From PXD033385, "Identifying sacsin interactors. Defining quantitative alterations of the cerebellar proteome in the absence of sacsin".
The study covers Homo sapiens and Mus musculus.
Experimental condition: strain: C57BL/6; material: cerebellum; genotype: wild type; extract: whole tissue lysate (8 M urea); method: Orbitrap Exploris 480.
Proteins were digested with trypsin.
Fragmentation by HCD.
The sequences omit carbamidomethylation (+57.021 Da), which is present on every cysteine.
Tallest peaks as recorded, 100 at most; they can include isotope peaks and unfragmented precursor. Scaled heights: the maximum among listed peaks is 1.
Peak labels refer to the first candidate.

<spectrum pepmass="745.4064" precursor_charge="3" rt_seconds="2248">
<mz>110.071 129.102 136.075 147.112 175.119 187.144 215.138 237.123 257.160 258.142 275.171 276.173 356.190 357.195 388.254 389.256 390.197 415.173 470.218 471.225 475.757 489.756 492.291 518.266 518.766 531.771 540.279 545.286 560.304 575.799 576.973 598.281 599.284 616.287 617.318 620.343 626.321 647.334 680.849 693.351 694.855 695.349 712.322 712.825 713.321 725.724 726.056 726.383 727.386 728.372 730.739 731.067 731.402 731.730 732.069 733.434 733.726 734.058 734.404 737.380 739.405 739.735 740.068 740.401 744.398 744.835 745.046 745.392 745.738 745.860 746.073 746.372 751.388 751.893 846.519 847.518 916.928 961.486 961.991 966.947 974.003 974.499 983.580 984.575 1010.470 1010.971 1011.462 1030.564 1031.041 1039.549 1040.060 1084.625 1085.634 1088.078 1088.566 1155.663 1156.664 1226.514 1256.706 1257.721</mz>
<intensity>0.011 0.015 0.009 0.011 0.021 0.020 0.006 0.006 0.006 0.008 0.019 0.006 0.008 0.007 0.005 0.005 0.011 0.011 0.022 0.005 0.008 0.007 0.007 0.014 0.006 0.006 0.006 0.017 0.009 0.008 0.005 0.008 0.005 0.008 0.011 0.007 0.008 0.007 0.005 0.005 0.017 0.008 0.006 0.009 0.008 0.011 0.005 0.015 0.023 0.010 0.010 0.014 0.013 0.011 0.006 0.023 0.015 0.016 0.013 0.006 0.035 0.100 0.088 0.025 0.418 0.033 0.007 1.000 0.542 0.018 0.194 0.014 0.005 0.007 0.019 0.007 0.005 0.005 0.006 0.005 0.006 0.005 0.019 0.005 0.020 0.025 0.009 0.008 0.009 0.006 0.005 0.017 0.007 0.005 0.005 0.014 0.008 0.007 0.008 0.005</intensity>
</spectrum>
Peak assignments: immonium H 110.071; y1 175.119; b8^2 489.756; y8^2 492.291; b9-NH3^2 531.771; b9^2 540.279; b10^2 575.799; b11-H2O^2 617.318; y5 620.343; b11^2 626.321; b12^2 694.855; y6 733.434; p-H2O^3 739.405; p-NH3^3 739.735; p-NH3^3+i 740.068; p-NH3^3+2i 740.401; b13^2 751.388; b13^2+i 751.893; y7 846.519; y7+i 847.518; b8-NH3 961.486; b17^2 974.003; b17^2+i 974.499; y8 983.580; y8+i 984.575; y18-NH3^2 1031.041; y18^2 1039.549; y18^2+i 1040.060; y9 1084.625; y9+i 1085.634; y10 1155.663; y10+i 1156.664; y11 1256.706
Suggested sequence: RRPVMSNHTATHILNFALR [99%]
Modified residues: none
Calculated mass: 2233.2015 Da
Precursor mass error: -1.8 ppm
Cleavages seen: 10 of 18
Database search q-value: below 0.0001
Stretches of unproven order: R2-H8, N15-A17